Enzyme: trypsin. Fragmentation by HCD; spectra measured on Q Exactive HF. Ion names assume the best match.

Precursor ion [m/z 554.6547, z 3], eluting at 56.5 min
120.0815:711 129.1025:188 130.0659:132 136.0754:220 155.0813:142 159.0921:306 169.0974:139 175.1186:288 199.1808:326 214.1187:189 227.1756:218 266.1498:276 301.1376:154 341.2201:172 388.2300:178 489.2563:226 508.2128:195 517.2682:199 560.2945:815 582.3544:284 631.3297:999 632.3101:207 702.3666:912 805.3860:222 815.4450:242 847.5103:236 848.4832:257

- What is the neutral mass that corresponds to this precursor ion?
  By the relation M = (m/z − 1.00728) × 3, M is 1660.942 Da.

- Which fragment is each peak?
  y1+ +R (175.12); y3+ +WQ (489.26); y4+ +A (560.29); y5+ +A (631.33); y6+ +A (702.37); y7+ +I (815.45); b2+ +IL (227.18); b3+ +N (341.22); b5+ +LQ (582.35); b8+ +PPA (847.51); a2+ (199.18); int PA (169.10); int AAA (214.12); int PPA (266.15); imm. W (159.09)

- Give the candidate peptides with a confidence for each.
  1. ILNLQPPAIAAAWQR (firm)

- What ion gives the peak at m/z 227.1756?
  You are looking at b2+ at m/z 227.1756, which corresponds to the first 2 residues (IL), charge 1+.

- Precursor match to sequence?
  The theoretical value, m/z 554.6544, yields a relative error of +0.6 ppm.

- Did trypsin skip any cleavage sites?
  Zero.

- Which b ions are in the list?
  b2, b3, b5 and b8.